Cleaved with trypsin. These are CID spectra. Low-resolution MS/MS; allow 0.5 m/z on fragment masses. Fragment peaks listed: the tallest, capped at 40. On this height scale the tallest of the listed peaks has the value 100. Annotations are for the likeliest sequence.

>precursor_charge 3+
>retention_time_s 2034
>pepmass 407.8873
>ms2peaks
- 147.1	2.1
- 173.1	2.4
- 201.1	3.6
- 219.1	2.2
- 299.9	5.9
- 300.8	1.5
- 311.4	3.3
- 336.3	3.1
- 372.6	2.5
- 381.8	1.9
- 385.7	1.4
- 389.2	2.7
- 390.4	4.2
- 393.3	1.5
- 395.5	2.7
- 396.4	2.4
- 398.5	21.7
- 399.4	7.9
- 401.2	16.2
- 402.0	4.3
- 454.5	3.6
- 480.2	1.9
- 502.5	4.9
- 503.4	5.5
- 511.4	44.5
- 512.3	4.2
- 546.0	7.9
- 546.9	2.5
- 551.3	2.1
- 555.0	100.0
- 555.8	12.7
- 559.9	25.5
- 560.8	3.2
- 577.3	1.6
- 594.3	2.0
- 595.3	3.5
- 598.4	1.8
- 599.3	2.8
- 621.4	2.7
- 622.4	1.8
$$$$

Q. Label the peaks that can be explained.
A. 147.1 -> y1 +K | 454.5 -> y8++ | 511.4 -> y9++ +N | 555.0 -> y10++ +S | 201.1 -> b2 +LS | 173.1 -> a2

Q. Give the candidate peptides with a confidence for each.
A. LSNSPDKFSVK - 0.98

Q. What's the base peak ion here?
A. m/z 555.0 is y10++: the last 10 residues (SNSPDKFSVK), charge 2+.